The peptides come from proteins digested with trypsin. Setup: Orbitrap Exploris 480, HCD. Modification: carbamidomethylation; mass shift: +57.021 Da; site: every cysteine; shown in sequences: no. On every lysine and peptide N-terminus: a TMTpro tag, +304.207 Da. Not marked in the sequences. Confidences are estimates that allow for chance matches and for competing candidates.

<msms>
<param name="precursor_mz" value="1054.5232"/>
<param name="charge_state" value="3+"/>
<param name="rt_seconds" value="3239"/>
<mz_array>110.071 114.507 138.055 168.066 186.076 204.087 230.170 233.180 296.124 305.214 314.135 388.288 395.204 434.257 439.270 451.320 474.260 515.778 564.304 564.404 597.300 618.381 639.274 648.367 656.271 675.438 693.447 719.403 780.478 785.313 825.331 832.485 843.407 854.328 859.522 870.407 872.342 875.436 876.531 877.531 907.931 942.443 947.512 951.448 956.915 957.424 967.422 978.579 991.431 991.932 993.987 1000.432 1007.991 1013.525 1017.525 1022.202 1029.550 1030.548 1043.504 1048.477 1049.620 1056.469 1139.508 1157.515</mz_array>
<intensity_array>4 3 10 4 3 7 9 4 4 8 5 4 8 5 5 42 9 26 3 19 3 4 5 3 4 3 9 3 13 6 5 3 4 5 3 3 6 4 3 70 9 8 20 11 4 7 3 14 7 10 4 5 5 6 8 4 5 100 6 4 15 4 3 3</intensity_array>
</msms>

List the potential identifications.
EERIDT(ph)PPACTEESIATPSEIK
How sure: 0.99

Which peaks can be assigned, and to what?
296.124	internal PSE-18
305.214	whole tag
314.135	internal PSE
434.257	b1
439.270	y5^2
451.320	y1
474.260	b5^2
515.778	b6-98^2
564.304	b7-98^2
564.404	y2
656.271	internal PPACTE
675.438	y3-18
693.447	y3
719.403	b3
780.478	y4
832.485	b4
843.407	b12-98^2
859.522	y5-18
877.531	y5
907.931	b13-98^2
947.512	b5
951.448	b14-98^2
956.915	b13^2
957.424	b13^2+i
978.579	y6
991.431	b14-18^2
991.932	b14-18^2+i
1000.432	b14^2
1007.991	b15-98^2
1017.525	y16^2
1030.548	b6-98
1043.504	b16-98^2
1049.620	y7

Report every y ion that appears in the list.
y1, y2, y3, y4, y5, y6, y7 and y16.